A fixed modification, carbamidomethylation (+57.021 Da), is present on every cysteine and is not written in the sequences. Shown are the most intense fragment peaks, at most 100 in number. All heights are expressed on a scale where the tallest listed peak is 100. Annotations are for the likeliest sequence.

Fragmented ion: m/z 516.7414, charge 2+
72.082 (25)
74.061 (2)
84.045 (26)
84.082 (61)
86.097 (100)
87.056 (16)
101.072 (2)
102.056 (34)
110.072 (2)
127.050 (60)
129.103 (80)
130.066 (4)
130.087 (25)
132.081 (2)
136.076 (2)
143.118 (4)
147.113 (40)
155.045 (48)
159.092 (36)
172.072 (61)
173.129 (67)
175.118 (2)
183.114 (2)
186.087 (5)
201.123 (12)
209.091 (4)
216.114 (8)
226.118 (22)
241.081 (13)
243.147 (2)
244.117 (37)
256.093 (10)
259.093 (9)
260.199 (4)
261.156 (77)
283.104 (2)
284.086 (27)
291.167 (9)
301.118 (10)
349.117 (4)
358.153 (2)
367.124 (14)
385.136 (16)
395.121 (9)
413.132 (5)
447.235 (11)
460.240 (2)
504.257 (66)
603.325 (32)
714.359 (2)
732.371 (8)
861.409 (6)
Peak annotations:
m/z 147.113: y1 +K
m/z 261.156: y2 +N
m/z 447.235: y3 +W
m/z 504.257: y4 +G
m/z 603.325: y5 +V
m/z 732.371: y6 +E
m/z 861.409: y7 +E
m/z 172.072: b2 +GN
m/z 301.118: b3 +E
m/z 129.103: y1-H2O
m/z 130.087: y1-NH3
m/z 243.147: y2-H2O
m/z 244.117: y4-NH3 2+
m/z 714.359: y6-H2O
m/z 155.045: b2-NH3
m/z 283.104: b3-H2O
m/z 284.086: b3-NH3
m/z 413.132: b4-NH3
m/z 241.081: internal EE-H2O
m/z 259.093: internal EE
m/z 358.153: internal GWN
m/z 72.082: V immonium
m/z 84.045: E-H2O immonium
m/z 84.082: K-NH3 immonium
m/z 87.056: N immonium
m/z 102.056: E immonium
m/z 159.092: W immonium
Top candidate: GNEEVGWNK, 99%
Modifications: none
Formula: C44H65N13O16
Intensity explained: 67%
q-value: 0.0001
Residues the ladder does not order: G1-N2

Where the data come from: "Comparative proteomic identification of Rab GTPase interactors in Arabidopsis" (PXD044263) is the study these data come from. This sample is of Arabidopsis thaliana origin. The sample: strain: Col-0; material: roots; treatment: naphthyl acetic acid; dose: 5 µM; time: 3 days after treatment (17 days growth); medium: 0.3x Murashige and Skoog, 1% sucrose, liquid; extract: anti-GFP co-immunoprecipitation of crosslinked microsomes. Proteolytic enzyme: trypsin. Measurements were performed with Q Exactive as the instrument.